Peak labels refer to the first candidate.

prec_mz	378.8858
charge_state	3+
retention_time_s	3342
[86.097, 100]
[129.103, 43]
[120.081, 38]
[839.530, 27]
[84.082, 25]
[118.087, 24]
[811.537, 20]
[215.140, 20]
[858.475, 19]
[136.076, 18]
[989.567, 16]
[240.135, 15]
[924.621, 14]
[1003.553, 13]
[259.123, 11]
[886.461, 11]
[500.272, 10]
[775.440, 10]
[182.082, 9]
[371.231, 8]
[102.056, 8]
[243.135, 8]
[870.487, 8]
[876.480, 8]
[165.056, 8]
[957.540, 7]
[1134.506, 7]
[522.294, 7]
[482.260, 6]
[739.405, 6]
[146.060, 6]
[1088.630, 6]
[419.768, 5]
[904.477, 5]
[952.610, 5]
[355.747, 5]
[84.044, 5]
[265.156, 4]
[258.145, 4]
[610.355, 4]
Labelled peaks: 118.09 is y1 +V | 265.16 is y2 +F | 522.29 is y4 +KE | 243.14 is b2 +LE | 371.23 is b3 +K | 500.27 is b4 +E | 870.49 is b7 +LKE | 1003.55 is y8-H2O | 482.26 is b4-H2O | 215.14 is a2 | 240.14 is internal EK-H2O | 258.15 is internal EK | 84.04 is immonium E-H2O | 84.08 is immonium K-NH3 | 86.10 is immonium L/I | 102.06 is immonium E | 120.08 is immonium F
Likeliest peptide: LEKELKEFV
Match confidence: 99%
Alternative assignments: -
Modified residues: none; Chemical formula: C53H87N11O16; Mass error: +2.1 ppm; Bonds covered: 6 of 8; From protein: Midasin (MDN1, Q9NU22); Species: Homo sapiens; Neutral mass: 1133.636 Da; Residues the ladder does not order: L1-E2, K6-E7

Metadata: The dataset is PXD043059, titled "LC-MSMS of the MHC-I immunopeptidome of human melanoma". In terms of species, the sample is from Homo sapiens. Sample conditions: extract: MHC class I immunoprecipitated peptides. Peptides analyzed as is, no protease digest. MS/MS acquired on orbitrap.